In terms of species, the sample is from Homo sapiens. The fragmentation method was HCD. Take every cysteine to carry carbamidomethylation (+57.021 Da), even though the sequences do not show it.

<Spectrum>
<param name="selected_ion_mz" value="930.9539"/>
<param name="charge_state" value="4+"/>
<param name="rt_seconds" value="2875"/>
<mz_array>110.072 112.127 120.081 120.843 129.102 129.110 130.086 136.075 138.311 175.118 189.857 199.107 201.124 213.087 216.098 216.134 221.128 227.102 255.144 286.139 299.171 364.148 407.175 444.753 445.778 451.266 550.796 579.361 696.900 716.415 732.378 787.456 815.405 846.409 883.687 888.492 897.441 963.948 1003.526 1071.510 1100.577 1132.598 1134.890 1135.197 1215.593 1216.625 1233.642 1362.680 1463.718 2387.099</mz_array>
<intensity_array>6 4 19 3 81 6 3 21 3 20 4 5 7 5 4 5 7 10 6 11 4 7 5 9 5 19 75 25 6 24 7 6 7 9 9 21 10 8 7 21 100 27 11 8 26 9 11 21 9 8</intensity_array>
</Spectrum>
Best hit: TSKPEPSTREQFLQYVHDITFDPDTAHKYLR with an M+1 precursor [doubtful]; alternatively TSKPEPSTREQFLQ(+0.98)YVHDITFDPDTAHKYLR [doubtful]; alternatively TSKPEPSTREQ(+0.98)FLQYVHDITFDPDTAHKYLR [doubtful]
Precursor neutral mass: 3719.786 Da (M+1 peak)
Interpreted peaks (first sequence): 175.118 y1 +R; 451.266 y3 +YL; 579.361 y4 +K; 716.415 y5 +H; 787.456 y6 +A; 888.492 y7 +T; 444.753 y7++; 1003.526 y8 +D; 1100.577 y9 +P; 550.796 y9++; 1215.593 y10 +D; 1362.680 y11 +F; 1463.718 y12 +T; 732.378 y12++; 846.409 y14++ +DI; 883.687 y29++++; 815.405 b14++; 299.171 b3-H2O; 199.107 b4-NH3++; 213.087 int DP; 216.134 int SK; 227.102 int PE; 286.139 int PST; 364.148 int TFD; 110.072 immonium H; 120.081 immonium F; 136.075 immonium Y